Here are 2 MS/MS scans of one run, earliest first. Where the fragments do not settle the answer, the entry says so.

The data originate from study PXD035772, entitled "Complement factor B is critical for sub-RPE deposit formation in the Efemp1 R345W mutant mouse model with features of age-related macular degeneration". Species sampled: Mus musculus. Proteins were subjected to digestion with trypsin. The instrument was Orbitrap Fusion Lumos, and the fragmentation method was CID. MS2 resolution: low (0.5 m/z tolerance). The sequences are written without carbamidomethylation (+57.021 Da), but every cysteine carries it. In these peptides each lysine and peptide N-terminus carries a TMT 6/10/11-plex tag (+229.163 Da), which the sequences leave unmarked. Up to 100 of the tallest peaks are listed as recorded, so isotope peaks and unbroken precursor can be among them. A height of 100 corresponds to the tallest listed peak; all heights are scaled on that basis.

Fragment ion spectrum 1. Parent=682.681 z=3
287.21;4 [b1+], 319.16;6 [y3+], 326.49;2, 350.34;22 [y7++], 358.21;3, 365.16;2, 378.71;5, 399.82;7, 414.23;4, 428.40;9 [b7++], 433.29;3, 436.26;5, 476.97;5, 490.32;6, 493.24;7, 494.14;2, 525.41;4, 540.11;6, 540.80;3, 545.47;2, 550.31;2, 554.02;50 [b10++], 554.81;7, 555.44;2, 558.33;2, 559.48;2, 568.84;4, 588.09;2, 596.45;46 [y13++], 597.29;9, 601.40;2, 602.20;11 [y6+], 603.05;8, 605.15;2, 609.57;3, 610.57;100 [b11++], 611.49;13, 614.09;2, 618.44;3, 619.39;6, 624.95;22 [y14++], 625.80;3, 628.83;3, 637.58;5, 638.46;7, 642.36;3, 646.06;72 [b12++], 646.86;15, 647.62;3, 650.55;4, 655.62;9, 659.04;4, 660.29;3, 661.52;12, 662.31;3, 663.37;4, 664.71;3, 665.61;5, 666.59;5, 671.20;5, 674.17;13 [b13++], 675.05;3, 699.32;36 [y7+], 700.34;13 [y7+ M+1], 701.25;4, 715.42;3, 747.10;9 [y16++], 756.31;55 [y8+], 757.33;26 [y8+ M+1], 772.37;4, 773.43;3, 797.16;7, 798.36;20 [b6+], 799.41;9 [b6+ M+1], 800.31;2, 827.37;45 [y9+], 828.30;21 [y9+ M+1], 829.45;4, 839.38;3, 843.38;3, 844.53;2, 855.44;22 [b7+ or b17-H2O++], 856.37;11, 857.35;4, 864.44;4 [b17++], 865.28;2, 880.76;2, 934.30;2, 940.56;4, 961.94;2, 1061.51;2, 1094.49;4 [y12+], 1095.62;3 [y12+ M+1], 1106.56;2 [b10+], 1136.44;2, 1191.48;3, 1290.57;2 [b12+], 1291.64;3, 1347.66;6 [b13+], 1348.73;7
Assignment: GPP(+15.99)GPM(+15.99)GPPGLAGPPGESGR
Match confidence: about even
Other contenders: GPP(+15.99)GP(+15.99)MGPPGLAGPPGESGR - less likely; GP(+15.99)P(+15.99)GPMGPPGLAGPPGESGR - less likely
The doubt is over which residue is modified.

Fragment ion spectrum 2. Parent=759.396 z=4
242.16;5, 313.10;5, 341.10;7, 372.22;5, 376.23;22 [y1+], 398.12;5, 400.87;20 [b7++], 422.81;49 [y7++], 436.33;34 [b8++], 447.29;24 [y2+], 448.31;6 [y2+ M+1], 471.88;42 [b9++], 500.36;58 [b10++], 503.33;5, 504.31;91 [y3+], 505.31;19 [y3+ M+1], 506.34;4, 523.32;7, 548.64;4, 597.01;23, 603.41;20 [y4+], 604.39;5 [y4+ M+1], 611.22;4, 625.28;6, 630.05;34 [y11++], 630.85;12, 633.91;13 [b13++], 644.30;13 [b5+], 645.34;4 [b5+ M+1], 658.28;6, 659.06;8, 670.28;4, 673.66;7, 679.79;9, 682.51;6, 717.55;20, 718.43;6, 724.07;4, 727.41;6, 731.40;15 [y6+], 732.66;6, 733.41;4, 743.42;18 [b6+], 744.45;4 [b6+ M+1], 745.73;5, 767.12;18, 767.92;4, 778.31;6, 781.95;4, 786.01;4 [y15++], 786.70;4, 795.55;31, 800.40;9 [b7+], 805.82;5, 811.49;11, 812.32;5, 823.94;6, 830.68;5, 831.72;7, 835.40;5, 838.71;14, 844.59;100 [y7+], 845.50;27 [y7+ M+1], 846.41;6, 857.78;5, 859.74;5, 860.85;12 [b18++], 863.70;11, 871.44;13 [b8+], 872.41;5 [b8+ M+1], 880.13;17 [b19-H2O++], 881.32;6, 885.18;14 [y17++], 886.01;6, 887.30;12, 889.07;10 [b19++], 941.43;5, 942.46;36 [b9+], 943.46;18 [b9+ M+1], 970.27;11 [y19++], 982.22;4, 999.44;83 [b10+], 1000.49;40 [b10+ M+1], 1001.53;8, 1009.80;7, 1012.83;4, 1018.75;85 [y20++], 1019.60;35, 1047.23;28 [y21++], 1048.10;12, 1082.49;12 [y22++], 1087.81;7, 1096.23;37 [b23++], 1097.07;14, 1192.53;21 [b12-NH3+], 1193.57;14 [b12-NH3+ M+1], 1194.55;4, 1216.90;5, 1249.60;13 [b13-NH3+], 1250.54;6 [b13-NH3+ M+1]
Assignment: GNDGAVGAAGPP(+15.99)GPTGPTGPP(+15.99)GFP(+15.99)GAVGAK
Match confidence: more likely than not
Other contenders: GNDGAVGAAGP(+15.99)PGPTGPTGPP(+15.99)GFP(+15.99)GAVGAK - less likely
The doubt is over which residue is modified.